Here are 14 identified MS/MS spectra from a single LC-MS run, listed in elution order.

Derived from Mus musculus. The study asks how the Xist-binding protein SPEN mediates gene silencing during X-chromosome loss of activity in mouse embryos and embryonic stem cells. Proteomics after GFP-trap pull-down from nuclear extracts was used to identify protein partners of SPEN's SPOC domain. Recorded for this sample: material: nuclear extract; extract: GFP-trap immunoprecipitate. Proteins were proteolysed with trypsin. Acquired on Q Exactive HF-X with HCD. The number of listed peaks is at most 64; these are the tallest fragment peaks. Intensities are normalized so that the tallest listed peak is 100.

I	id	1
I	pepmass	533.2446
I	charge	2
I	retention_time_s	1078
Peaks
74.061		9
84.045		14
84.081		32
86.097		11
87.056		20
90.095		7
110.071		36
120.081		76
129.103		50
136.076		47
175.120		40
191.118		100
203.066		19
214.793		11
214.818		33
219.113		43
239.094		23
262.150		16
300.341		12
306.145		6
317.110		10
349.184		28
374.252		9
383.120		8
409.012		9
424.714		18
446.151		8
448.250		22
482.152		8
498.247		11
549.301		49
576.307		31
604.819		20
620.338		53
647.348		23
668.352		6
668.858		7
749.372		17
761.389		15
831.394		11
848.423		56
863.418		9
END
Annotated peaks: 175.120 y1+ +R, 262.150 y2+ +S, 349.184 y3+ +S, 448.250 y4+ +V, 549.301 y5+ +T, 620.338 y6+ +A, 749.372 y7+ +E, 863.418 y8+ +N, 203.066 b2+ +SD, 317.110 b3+ +N, 446.151 b4+ +E, 74.061 imm. T, 84.045 imm. E-H2O, 87.056 imm. N
Best candidate: SDNEATVSSR
Certainty: 99%
Close rivals: none found

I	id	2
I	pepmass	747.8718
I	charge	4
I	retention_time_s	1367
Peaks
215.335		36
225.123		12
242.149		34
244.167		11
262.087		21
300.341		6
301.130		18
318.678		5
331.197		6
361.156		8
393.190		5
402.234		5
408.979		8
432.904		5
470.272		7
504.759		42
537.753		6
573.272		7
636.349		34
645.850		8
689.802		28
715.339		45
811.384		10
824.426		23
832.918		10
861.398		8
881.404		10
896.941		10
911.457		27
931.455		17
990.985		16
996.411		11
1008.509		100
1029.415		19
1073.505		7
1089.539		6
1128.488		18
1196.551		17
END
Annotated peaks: 244.167 y2+ +PK, 331.197 y3+ +S, 402.234 y4+ +A, 636.349 y6+ +PH, 318.678 y6++, 824.426 y8+ +ST, 911.457 y9+ +S, 1008.509 y10+ +P, 504.759 y10++, 242.149 b2+ +LQ, 1073.505 b10+, 832.918 b16++, 896.941 b17++ +Q, 990.985 b19++ +ST, 225.123 b2-NH3+, 931.455 b18-H2O++, 393.190 int. HPAS
Best candidate: LQSGETAKEEKHPASAQSTPSSTPHASPK
Certainty: 90%
Close rivals: none found

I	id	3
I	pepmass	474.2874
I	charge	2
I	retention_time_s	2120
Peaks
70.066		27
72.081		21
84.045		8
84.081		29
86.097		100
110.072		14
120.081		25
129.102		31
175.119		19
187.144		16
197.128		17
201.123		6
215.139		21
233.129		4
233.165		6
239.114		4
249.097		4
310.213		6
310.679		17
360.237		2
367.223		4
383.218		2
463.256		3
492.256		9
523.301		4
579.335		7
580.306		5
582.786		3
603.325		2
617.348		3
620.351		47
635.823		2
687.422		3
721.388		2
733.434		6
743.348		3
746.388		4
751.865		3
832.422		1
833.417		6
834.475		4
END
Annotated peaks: 360.237 y3+ +GRK, 523.301 y4+ +Y, 620.351 y5+ +P, 310.679 y5++, 733.434 y6+ +I, 367.223 y6++, 834.475 y7+ +T, 215.139 b2+ +IT, 129.102 y1-H2O+, 603.325 y5-NH3+, 197.128 b2-H2O+, 310.213 b3-H2O+, 187.144 a2+, 70.066 imm. P, 84.081 imm. K-NH3, 86.097 imm. L/I
Best candidate: ITIPYGRK
Certainty: 99%
Close rivals: none found

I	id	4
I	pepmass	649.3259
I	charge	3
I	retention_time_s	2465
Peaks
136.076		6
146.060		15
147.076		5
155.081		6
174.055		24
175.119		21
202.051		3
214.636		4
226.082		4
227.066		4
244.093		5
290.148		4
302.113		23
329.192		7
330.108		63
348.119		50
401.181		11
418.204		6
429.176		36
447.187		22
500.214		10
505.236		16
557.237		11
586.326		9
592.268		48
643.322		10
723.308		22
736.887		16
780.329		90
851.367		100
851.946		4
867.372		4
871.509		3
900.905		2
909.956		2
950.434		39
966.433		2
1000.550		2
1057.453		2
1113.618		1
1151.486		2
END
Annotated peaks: 175.119 y1+ +R, 329.192 y3+ +PG, 871.509 y8+, 1000.550 y9+ +E, 736.887 y13++, 851.946 y15++ +MV, 244.093 b2+ +QD, 226.082 b2-H2O+, 227.066 b2-NH3+, 557.237 b5-H2O+, 1057.453 b9-H2O+, 643.322 precursor-H2O+++
Best candidate: QDMVTEELEKQGTKPGR
Certainty: 90%
Close rivals: none found

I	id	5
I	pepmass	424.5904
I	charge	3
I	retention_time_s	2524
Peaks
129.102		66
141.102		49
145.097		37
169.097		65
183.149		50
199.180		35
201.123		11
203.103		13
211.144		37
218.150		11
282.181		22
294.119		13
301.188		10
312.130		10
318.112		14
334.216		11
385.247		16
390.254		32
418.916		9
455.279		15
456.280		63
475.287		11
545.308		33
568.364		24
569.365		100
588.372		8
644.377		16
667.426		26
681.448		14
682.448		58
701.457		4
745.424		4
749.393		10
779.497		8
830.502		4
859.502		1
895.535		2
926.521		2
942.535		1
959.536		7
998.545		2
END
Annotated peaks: 218.150 y2+ +AK, 475.287 y4+ +KE, 588.372 y5+ +L, 701.457 y6+ +L, 830.502 y7+ +E, 959.536 y8+ +E, 129.102 y1-H2O+, 201.123 y2-NH3+, 418.916 precursor-NH3+++
Best candidate: KAIEELLKEAK
Certainty: 90%
Close rivals: none found
Apparently also in the isolation window: TTVPFGPK/2 at m/z 423.74, with 203.103 b2+, 301.188 y3+, 545.308 y5+, 644.377 y6+, 745.424 y7+

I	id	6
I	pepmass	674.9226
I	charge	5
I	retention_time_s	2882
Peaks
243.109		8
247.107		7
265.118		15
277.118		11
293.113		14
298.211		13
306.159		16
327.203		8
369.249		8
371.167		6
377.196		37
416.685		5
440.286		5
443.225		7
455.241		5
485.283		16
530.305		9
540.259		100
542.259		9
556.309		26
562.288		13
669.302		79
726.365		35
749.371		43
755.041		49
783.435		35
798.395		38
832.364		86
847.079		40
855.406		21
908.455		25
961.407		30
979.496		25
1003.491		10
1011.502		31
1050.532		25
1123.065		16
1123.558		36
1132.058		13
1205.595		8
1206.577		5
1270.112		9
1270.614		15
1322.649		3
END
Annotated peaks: 306.159 y2+ +MR, 377.196 y3+ +A, 540.259 y4+ +Y, 669.302 y5+ +E, 832.364 y6+ +Y, 416.685 y6++, 961.407 y7+ +E, 243.109 b2+ +NQ, 371.167 b3+ +Q, 1011.502 b16++, 1132.058 b19++ +PGS, 755.041 b19+++, 1205.595 b20++ +F, 1270.112 b21++ +E, 847.079 b21+++, 265.118 int. EY-CO, 277.118 int. FE, 293.113 int. EY, 1270.614 b21++ isotope
Best candidate: NQQFHKEREQPPRFAQPGSFEYEYAMR
Certainty: 90%
Close rivals: none found
Apparently also in the isolation window: ALIAAQYSGAQVR/2 at m/z 674.37, with 298.211 b3+, 369.249 b4+, 440.286 b5+, 530.305 y5+, 908.455 y8+, 979.496 y9+, 1050.532 y10+

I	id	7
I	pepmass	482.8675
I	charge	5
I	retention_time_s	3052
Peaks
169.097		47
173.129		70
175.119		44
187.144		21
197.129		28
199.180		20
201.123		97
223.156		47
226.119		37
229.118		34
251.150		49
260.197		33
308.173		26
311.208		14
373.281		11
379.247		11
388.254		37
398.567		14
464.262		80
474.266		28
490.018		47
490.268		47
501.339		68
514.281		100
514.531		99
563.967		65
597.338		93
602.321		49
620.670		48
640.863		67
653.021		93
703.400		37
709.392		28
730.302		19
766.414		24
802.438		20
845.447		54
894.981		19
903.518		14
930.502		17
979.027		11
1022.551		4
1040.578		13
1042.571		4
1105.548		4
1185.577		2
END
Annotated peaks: 175.119 y1+ +R, 398.567 y12+++, 640.863 y13++ +S, 709.392 y14++ +H, 766.414 y15++ +N, 845.447 y17++ +SA, 563.967 y17+++, 894.981 y18++ +V, 930.502 y19++ +A, 620.670 y19+++, 979.027 y20++ +P, 653.021 y20+++, 226.119 b3-H2O+
Best candidate: GVSLPPAVSANHSHAAAALASLGRR
Certainty: 90%
Close rivals: none found
Apparently also in the isolation window: HIGVGMYQHDVSQTLLK/4 at m/z 482.25, with 251.150 b2+, 260.197 y2+, 308.173 b3+, 373.281 y3+, 464.262 b5+, 903.518 y8+, 1040.578 y9+

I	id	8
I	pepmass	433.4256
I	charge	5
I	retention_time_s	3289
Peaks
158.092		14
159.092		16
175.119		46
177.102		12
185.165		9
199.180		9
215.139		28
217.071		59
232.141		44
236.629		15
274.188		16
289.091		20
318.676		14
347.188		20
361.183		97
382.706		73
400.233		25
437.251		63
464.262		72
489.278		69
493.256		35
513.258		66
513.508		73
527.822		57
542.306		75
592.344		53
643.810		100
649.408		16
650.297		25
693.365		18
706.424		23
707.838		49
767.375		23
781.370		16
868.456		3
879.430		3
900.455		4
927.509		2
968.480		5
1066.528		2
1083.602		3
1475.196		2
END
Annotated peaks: 175.119 y1+ +R, 232.141 y2+ +G, 361.183 y3+ +E, 489.278 y4+ +K, 318.676 y5++ +F, 693.365 y6+ +G, 347.188 y6++, 382.706 y7++ +A, 879.430 y8+ +D, 158.092 y1-NH3+, 236.629 y4-NH3++, 767.375 y13-NH3++, 159.092 imm. W
Best candidate: LDDRIIRTDWDAGFKEGR
Certainty: 90%
Close rivals: none found

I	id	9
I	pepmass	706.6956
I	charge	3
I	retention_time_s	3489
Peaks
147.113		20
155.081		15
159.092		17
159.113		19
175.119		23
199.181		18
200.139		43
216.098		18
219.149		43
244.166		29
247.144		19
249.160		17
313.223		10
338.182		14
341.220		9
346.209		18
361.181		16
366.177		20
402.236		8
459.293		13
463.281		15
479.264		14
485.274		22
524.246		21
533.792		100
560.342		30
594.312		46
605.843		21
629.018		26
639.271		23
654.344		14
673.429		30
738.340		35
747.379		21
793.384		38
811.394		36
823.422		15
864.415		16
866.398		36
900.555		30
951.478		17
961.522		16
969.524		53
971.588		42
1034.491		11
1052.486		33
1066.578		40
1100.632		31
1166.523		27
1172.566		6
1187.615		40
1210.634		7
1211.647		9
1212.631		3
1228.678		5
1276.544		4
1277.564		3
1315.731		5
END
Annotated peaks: 147.113 y1+ +K, 244.166 y2+ +P, 402.236 y4+ +SA, 969.524 y9+, 1066.578 y10+ +P, 533.792 y10++, 1210.634 y12+ +GS, 654.344 y13++ +P, 366.177 b3+ +LDH, 479.264 b4+ +L, 811.394 b8+, 793.384 b8-H2O+, 1034.491 b11-H2O+, 338.182 a3+, 1211.647 y12+ isotope
Best candidate: LDHLSSSAPGSPPDLLESAPK
Certainty: 90%
Close rivals: none found
Apparently also in the isolation window: FVNWQVDGEYR/2 at m/z 706.83, with 175.119 y1+, 247.144 b2+, 524.246 y4+, 639.271 y5+, 738.340 y6+, 866.398 y7+, 1052.486 y8+, 1166.523 y9+

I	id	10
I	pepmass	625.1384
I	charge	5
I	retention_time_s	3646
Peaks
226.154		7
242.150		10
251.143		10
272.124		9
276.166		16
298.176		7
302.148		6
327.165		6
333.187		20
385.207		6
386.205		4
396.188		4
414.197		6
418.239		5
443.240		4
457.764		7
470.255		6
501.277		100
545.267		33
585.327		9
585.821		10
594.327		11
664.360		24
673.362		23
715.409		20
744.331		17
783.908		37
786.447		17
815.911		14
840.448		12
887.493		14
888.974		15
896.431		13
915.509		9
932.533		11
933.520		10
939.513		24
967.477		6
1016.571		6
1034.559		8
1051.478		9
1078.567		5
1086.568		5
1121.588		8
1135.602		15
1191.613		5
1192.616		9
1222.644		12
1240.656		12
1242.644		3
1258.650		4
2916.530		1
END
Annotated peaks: 276.166 y2+ +TR, 333.187 y3+ +G, 545.267 y5+ +PD, 673.362 y6+ +K, 786.447 y7+ +L, 887.493 y8+ +T, 1034.559 y9+ +F, 1121.588 y10+ +S, 1222.644 y11+ +T, 783.908 y15++, 840.448 y16++ +L, 888.974 y17++ +P, 932.533 b9+, 594.327 b12++ +PSA, 385.207 y7-NH3++, 1086.568 y22-H2O++, 915.509 b9-NH3+, 457.764 b9-H2O++, 585.327 b12-H2O++, 585.821 b12-NH3++, 664.360 b14-H2O++, 226.154 int. KP, 298.176 int. SPL, 327.165 int. PSAA, 414.197 int. PSAAS
Best candidate: QAKLPHASVPSAASPLSSGLTSFTLKPDGTR
Certainty: 90%
Close rivals: none found

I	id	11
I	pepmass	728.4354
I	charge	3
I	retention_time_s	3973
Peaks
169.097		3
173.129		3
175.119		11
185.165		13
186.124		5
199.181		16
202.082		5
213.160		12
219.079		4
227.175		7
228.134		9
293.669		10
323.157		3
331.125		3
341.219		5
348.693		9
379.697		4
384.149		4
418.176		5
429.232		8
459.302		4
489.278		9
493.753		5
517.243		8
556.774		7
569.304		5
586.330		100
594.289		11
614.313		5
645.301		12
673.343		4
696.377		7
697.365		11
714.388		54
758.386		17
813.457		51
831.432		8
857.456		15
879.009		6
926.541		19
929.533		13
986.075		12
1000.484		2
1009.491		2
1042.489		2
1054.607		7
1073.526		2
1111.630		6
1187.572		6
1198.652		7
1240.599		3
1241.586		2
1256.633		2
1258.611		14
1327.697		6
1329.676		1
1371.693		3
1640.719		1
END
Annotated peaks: 175.119 y1+ +R, 879.009 y16++, 929.533 y17++ +T, 986.075 y18++ +I, 213.160 b2+ +LV, 857.456 b8+, 926.541 y9-NH3+, 185.165 a2+
Best candidate: LVITEETAKVRPFAVAAVLR
Certainty: 90%
Close rivals: none found

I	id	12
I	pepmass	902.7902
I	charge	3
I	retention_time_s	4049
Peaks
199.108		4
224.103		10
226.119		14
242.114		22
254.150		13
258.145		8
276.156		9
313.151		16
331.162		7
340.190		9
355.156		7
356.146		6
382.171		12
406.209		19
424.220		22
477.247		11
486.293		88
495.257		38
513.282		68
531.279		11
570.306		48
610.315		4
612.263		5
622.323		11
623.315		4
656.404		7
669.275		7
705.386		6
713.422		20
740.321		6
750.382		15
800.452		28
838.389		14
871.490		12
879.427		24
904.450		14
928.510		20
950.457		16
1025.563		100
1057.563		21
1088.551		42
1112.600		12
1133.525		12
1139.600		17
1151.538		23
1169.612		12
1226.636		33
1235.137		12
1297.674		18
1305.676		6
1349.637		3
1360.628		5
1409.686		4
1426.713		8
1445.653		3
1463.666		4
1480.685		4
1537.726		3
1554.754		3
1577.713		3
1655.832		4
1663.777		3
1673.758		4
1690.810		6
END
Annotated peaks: 276.156 y2+ +EK, 486.293 y4+ +PL, 656.404 y6+ +GL, 713.422 y7+ +G, 800.452 y8+ +S, 871.490 y9+ +A, 928.510 y10+ +G, 1025.563 y11+ +P, 513.282 y11++, 1112.600 y12+ +S, 1169.612 y13+ +G, 1226.636 y14+ +G, 1297.674 y15+ +A, 1426.713 y16+ +E, 1088.551 y23++, 331.162 b4+, 531.279 b6+ +SL, 1409.686 b14+, 258.145 y2-H2O+, 242.114 b3-H2O+, 313.151 b4-H2O+, 610.315 b7-H2O+, 1663.777 b18-H2O+, 226.119 int. PQ, 340.190 int. PLE, 612.263 int. PQEQE, 622.323 int. PLGPQE
Best candidate: ASTASLPLGPQEQEAGGSPGASGGLPLEK
Certainty: 99%
Close rivals: none found

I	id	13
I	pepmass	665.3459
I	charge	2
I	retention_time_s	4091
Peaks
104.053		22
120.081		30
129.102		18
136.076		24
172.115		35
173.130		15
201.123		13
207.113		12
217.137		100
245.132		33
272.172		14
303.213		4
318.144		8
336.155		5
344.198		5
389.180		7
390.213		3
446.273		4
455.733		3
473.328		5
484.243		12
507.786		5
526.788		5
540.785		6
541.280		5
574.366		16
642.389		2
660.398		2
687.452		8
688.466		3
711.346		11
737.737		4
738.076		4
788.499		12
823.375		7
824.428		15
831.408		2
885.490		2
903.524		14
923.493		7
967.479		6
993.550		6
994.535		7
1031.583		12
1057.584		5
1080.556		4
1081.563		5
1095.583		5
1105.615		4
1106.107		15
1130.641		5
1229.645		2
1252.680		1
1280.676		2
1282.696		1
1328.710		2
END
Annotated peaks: 272.172 y2+ +PR, 711.346 y5+ +YFE, 824.428 y6+ +L, 923.493 y7+ +V, 994.535 y8+ +A, 1095.583 y9+ +T, 336.155 b3+ +AYT, 318.144 b3-H2O+, 389.180 b4-H2O+, 207.113 a2+, 120.081 imm. F, 136.076 imm. Y
Best candidate: AYTAVLYFEPR
Certainty: 99%
Close rivals: none found

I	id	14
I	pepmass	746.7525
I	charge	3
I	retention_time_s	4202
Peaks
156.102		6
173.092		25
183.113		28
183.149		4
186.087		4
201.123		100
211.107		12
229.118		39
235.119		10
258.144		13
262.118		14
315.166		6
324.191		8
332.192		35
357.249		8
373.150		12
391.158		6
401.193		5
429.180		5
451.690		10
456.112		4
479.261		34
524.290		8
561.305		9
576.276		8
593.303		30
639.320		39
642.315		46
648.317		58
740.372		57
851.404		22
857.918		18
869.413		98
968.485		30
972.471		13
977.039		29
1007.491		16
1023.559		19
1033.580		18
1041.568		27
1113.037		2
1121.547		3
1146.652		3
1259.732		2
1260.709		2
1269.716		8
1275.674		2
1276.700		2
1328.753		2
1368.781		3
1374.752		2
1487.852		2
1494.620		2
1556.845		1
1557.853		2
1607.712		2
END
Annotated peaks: 357.249 y3+ +PLK, 1269.716 y11+, 1368.781 y12+ +V, 977.039 y18++, 1033.580 y19++ +L, 173.092 b2+ +TA, 593.303 b12++
Best candidate: TALGDIGNKVSEELQARVPLK
Certainty: 90%
Close rivals: none found